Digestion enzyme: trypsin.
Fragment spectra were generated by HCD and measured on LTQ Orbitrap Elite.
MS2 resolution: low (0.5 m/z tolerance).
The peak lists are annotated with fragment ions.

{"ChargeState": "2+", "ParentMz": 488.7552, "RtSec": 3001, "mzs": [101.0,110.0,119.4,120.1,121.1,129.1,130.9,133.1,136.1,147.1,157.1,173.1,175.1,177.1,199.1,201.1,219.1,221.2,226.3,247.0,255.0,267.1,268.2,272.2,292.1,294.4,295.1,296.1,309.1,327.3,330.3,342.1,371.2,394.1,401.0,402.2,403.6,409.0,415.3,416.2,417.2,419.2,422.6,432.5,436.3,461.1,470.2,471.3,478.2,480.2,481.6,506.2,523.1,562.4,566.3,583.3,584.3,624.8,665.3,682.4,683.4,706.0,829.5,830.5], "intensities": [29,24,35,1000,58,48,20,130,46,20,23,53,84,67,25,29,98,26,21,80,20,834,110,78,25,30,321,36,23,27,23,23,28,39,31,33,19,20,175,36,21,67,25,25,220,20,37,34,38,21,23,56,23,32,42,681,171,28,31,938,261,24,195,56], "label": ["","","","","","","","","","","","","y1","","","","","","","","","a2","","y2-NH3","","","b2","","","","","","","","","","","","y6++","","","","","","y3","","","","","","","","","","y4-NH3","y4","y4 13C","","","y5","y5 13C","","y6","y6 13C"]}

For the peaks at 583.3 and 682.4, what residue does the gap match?
Taking the difference yields 99.1, in agreement with valine (V), residue mass 99.1.

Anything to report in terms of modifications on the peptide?
Modifications to report: none.

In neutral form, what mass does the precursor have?
It comes to 975.496 Da, via (m/z − 1.00728) × 2.

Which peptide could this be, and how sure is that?
FFVFFNR (confidence 98%)